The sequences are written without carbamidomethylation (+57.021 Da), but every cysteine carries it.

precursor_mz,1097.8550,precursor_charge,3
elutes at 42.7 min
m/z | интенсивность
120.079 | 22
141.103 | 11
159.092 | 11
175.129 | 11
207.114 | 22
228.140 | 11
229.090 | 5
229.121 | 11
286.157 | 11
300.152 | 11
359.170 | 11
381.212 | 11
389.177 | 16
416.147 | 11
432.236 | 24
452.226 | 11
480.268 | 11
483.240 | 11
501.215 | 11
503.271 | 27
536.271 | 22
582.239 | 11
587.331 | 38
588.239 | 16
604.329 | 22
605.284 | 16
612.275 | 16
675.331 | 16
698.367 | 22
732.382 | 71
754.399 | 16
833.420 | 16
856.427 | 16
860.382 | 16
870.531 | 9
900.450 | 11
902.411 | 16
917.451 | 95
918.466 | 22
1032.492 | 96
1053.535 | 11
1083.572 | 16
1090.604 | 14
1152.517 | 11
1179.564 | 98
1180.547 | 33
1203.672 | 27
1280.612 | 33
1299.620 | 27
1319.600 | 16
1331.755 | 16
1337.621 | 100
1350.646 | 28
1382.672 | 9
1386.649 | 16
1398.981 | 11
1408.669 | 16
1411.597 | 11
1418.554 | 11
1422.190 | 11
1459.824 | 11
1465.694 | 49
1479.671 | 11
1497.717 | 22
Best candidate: GDGWLTLNHIDQFTLDGAGTFDGQGATAWAR
Match confidence: strong, 90%
Not ruled out: none close
Formula: C146H211N41O47 | Theoretical neutral mass: 3290.5381 Da | Precursor error: +1.5 ppm | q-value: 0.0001 | Precursor neutral mass: 3290.543 Da
Interpreted peaks:
y3 +WAR	432.236
y4 +A	503.271
y5 +T	604.329
y7 +GA	732.382
y9 +GQ	917.451
y10 +D	1032.492
y11 +F	1179.564
y12 +T	1280.612
y13 +G	1337.621
y14 +A	1408.669
y15 +G	1465.694
b12	1350.646
b13 +F	1497.717
b15^2 +TL	856.427
y9-NH3	900.450
y13-H2O	1319.600
b6-H2O	612.275
b27-NH3^2	1386.649
internal ID	229.121
internal TAW	359.170
immonium F	120.079
immonium W	159.092

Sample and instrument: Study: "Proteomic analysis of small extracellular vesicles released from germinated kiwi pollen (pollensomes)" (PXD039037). Sample from Actinidia chinensis. Peptides were generated by digestion with trypsin. The instrument was TripleTOF 6600.